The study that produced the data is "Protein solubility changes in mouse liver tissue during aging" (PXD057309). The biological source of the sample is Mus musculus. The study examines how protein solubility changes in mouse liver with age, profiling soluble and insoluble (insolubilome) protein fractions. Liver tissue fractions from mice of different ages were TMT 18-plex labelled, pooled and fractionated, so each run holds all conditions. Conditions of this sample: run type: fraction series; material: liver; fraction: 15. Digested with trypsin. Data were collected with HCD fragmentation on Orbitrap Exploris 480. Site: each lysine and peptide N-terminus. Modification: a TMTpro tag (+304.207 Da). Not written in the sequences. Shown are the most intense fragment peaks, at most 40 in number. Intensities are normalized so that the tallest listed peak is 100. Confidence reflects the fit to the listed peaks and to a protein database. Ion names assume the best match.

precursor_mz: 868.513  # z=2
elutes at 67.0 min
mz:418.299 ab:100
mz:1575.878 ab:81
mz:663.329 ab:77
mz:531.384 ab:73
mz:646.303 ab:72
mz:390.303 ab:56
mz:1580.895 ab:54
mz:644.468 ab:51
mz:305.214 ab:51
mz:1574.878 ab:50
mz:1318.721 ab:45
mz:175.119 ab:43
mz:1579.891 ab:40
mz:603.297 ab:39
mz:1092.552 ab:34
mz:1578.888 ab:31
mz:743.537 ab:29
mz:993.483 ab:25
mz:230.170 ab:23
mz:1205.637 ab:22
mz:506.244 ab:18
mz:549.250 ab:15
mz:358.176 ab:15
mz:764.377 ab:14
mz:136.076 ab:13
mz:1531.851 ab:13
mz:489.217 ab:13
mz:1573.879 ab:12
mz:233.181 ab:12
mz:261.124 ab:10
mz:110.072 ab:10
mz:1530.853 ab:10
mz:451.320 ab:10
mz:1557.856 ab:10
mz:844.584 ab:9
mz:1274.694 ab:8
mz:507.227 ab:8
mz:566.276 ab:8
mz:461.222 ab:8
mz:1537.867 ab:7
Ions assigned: 175.119 y1 +R; 566.276 y4 +PYM; 663.329 y5 +P; 764.377 y6 +T; 993.483 y8 +TQ; 1092.552 y9 +V; 1205.637 y10 +I; 1318.721 y11 +L; 418.299 b1 +I; 531.384 b2 +L; 644.468 b3 +I; 743.537 b4 +V; 844.584 b5 +T; 549.250 y4-NH3; 646.303 y5-NH3; 390.303 a1; 261.124 internal-PY; 358.176 internal-PPY; 489.217 internal-PPYM; 136.076 imm Y; 305.214 intact tag
Ranking: {"ILIVTQTPPYMR": "secure, 99%"}
Modifications: only the fixed ones
Chemical formula: C74[13C]7H135N17[15N]2O20S
Theoretical neutral mass: 1735.0027 Da
Intensity explained: 64%
Bonds covered: 9 of 11
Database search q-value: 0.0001
Protein: La-related protein 1 (Larp1, Q6ZQ58)
Residues: 620-631
Protein's organism: Mus musculus
Neutral mass: 1735.011 Da